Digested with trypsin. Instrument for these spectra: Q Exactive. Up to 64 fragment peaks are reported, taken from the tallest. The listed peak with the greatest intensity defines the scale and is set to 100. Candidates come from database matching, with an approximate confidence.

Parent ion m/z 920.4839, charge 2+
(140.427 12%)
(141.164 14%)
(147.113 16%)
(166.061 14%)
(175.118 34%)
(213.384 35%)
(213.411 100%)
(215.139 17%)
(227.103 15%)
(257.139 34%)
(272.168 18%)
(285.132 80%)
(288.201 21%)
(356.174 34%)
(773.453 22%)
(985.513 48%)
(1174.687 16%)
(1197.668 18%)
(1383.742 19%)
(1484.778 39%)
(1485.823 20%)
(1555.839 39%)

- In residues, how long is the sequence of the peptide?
  The peptide is 17 residues long.

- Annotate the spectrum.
  m/z 175.118: y1
m/z 257.139: a2
m/z 285.132: b2
m/z 288.201: y2
m/z 356.174: b3
m/z 773.453: y7
m/z 985.513: y9
m/z 1197.668: y11
m/z 1383.742: y13
m/z 1484.778: y14
m/z 1555.839: y15

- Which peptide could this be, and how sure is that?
  1. FHATGEVLPDSVVAELR	99%